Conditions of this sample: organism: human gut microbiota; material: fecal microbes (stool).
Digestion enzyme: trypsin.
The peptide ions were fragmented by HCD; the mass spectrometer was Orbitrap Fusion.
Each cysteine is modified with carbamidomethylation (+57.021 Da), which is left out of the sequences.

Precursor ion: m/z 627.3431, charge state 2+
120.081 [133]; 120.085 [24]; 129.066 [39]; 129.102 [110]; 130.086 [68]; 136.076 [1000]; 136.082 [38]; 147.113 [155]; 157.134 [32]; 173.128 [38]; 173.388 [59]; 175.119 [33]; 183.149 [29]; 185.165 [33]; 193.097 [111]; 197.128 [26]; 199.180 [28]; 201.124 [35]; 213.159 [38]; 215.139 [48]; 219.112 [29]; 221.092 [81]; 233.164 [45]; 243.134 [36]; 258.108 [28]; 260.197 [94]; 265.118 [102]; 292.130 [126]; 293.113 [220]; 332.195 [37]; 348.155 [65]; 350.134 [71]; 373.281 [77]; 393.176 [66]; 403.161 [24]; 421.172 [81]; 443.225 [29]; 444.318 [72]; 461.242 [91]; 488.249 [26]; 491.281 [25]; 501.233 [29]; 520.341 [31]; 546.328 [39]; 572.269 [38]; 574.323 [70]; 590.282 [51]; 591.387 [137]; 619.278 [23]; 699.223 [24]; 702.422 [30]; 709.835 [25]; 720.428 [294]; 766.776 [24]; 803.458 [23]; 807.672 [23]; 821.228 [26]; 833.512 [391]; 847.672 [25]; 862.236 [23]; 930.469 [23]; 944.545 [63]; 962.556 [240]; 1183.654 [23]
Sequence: AGYEIEFALIK
Match confidence: 0.99
Close rivals: none
Theoretical neutral mass: 1252.6703 Da | Error: +1.0 ppm | Intensity explained: 79% | Bond coverage: 9 of 10 | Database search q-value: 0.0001 | Neutral mass: 1252.672 Da
Fragment matches: 120.081 -> immonium F, 129.066 -> b2, 129.102 -> y1-H2O, 130.086 -> y1-NH3, 136.076 -> immonium Y, 147.113 -> y1, 193.097 -> internal GY-CO, 215.139 -> internal EI-CO, 219.112 -> internal FA, 221.092 -> internal GY, 243.134 -> internal EI, 260.197 -> y2, 265.118 -> internal YE-CO, 292.130 -> b3, 293.113 -> internal YE, 332.195 -> internal FAL, 348.155 -> internal EFA, 350.134 -> internal GYE, 373.281 -> y3, 393.176 -> a4, 403.161 -> b4-H2O, 421.172 -> b4, 444.318 -> y4, 461.242 -> internal IEFA, 591.387 -> y5, 702.422 -> y6-H2O, 720.428 -> y6, 833.512 -> y7, 944.545 -> y8-H2O, 962.556 -> y8